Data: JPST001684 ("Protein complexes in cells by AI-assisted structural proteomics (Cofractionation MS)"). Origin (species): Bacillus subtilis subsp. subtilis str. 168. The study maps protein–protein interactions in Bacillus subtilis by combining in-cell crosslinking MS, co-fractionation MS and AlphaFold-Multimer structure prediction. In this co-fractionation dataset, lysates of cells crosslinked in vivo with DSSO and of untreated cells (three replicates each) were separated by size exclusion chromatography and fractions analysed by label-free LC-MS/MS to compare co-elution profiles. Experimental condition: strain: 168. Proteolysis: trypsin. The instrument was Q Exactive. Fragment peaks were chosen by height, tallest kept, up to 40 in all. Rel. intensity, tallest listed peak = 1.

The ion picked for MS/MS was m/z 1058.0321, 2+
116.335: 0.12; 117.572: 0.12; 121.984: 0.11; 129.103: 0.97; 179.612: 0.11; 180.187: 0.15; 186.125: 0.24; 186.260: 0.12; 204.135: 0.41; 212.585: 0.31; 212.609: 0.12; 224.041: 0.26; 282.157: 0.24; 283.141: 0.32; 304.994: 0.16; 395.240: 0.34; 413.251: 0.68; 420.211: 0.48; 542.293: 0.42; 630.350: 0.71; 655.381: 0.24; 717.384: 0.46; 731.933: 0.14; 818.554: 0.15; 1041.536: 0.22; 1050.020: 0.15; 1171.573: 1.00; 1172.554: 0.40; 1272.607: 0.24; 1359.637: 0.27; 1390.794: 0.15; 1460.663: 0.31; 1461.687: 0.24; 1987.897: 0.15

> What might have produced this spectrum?
NGKLEITSTPNQDSPLSEGK
Match confidence: 99%

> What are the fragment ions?
129.103 y1-H2O; 186.125 y2-H2O; 204.135 y2; 282.157 b3-H2O; 283.141 b3-NH3; 395.240 b4-H2O; 413.251 b4; 420.211 y4; 542.293 b5; 630.350 y6; 655.381 b6; 717.384 y7; 1171.573 y11; 1272.607 y12; 1359.637 y13; 1460.663 y14

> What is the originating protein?
Superoxide dismutase [Mn] (sodA, P54375), residues 138 to 157.